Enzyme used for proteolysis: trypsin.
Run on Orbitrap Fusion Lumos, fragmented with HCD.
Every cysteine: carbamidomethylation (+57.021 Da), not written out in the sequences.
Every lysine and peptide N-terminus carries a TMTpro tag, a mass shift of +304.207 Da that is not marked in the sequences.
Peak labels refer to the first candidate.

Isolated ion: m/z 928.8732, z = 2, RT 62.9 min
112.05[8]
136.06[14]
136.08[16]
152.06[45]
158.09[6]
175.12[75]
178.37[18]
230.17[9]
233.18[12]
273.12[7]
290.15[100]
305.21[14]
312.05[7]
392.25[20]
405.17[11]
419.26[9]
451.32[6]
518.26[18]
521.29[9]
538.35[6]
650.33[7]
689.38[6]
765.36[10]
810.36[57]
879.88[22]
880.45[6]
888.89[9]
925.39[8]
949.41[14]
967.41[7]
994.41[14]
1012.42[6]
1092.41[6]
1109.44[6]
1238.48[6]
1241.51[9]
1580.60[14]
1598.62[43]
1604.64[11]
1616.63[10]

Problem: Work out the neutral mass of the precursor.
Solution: M = (m/z − 1.00728) × 2 = 1855.732 Da.

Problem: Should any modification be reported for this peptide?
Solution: Yes, record phosphorylation on S5.

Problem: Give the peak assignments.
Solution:
m/z 175.12: y1
m/z 290.15: y2
m/z 405.17: y3
m/z 518.26: y4
m/z 810.36: y6
m/z 925.39: y7
m/z 392.25: b1
m/z 521.29: b2
m/z 650.33: b3
m/z 765.36: b4
m/z 158.09: y1-17
m/z 273.12: y2-17
m/z 994.41: y8-98
m/z 1109.44: y9-98
m/z 1238.48: y10-98
m/z 949.41: b6-98
m/z 1241.51: b8-98
m/z 879.88: precursor-98^2
m/z 136.08: Imm-Y
m/z 305.21: whole tag

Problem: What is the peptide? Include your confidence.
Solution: SEEDS(ph)DYEIDDR
Estimated probability: 0.99

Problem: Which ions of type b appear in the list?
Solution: b1, b2, b3 and b4.

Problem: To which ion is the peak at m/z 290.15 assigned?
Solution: m/z 290.15, ion y2, the last 2 residues (DR), charge 1+.